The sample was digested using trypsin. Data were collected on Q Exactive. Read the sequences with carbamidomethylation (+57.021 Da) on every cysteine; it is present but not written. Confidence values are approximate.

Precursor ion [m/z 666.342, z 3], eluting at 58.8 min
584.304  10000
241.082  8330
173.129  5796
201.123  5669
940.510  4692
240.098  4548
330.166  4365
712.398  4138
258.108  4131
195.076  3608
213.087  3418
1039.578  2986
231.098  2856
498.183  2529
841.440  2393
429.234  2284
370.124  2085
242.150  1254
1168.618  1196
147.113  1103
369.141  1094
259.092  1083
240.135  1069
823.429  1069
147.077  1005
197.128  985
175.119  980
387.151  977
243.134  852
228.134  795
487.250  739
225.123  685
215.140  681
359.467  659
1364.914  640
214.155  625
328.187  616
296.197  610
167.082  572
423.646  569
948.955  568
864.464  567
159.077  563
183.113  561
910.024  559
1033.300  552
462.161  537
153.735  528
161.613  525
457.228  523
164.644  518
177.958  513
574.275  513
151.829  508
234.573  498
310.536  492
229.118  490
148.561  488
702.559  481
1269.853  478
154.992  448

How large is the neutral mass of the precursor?
Mass (neutral) 1996.004 Da, computed as (m/z − 1.00728) × 3.

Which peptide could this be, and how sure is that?
EEEQISIEVVEKPPNEK
How sure: confident, 99%

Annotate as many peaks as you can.
y1 147.113
y4 487.250
y5 584.304
y6 712.398
y7 841.440
y8 940.510
y9 1039.578
y10 1168.618
b2 259.092
y7-H2O 823.429
b2-H2O 241.082
b3-H2O 370.124
b4-H2O 498.183
a2 231.098
IS-CO internal 173.129
IS-H2O internal 183.113
IS internal 201.123
QI-CO internal 214.155
IE-CO internal 215.140
IE-H2O internal 225.123
EV internal 229.118
EQ-H2O internal 240.098
QI internal 242.150
IE internal 243.134
EQ internal 258.108
EVV internal 328.187
SIE internal 330.166
EEQ-H2O internal 369.141
EEQ internal 387.151
SIEV internal 429.234
EVVE internal 457.228

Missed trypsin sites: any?
No site was missed.

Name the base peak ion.
The ion y5 accounts for m/z 584.304: the last 5 residues (PPNEK), charge 1+.

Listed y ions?
y1, y4, y5, y6, y7, y8, y9 and y10.